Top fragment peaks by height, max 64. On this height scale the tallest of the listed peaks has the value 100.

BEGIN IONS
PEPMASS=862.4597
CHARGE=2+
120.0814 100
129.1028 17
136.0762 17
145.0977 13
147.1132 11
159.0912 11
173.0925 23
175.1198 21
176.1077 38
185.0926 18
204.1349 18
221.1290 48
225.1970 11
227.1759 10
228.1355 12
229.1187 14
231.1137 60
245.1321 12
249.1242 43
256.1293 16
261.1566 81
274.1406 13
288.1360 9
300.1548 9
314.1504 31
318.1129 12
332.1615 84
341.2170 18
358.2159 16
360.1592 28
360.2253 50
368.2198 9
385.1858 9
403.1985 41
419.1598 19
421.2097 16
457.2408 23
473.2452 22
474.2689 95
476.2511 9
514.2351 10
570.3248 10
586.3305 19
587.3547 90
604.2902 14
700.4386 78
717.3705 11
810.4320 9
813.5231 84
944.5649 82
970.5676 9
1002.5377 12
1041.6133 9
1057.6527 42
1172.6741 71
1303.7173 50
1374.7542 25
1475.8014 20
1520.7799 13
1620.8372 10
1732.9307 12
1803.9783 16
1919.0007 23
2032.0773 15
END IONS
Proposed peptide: FTTAMDLMLLLNVGGK
Confidence: confident
Modifications: none
Intensity explained: 80%
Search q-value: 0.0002
Protein match: Multifunctional cyclase-dehydratase-3-O-methyl transferase TcmN (tcmN1, A0ABY3YTA2)
Position in protein: 293-308
Organism: Streptomyces rimosus
Measured neutral mass: 1722.905 Da
Identified fragments:
m/z 120.0814: F immonium
m/z 129.1028: y1-H2O+
m/z 145.0977: int TA-CO
m/z 147.1132: y1+
m/z 173.0925: int TA
m/z 204.1349: y2+
m/z 221.1290: a2+
m/z 227.1759: int LL
m/z 228.1355: int LN
m/z 229.1187: int DL
m/z 231.1137: b2-H2O+
m/z 245.1321: int LM
m/z 249.1242: b2+
m/z 256.1293: int TTA-H2O
m/z 261.1566: y3+
m/z 274.1406: int TTA
m/z 318.1129: int AMD
m/z 332.1615: b3-H2O+
m/z 341.2170: int LLN
m/z 358.2159: int LML
m/z 360.1592: int MDL
m/z 360.2253: y4+
m/z 403.1985: b4-H2O+
m/z 419.1598: int TAMD
m/z 421.2097: b4+
m/z 457.2408: y5-NH3+
m/z 473.2452: int DLML
m/z 474.2689: y5+
m/z 570.3248: y6-NH3+
m/z 587.3547: y6+
m/z 700.4386: y7+
m/z 813.5231: y8+
m/z 944.5649: y9+
m/z 1057.6527: y10+
m/z 1172.6741: y11+
m/z 1303.7173: y12+
m/z 1374.7542: y13+
m/z 1475.8014: y14+
m/z 1520.7799: b14+

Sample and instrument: This one is from Streptomyces rimosus subsp. rimosus. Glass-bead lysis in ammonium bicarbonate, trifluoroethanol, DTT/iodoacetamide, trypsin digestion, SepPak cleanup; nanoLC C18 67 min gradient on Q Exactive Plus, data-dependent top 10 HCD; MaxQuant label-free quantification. Sample details: material: cells. Proteins were cut into peptides with trypsin. Charge deconvolution was applied to those fragments whose charge was readable.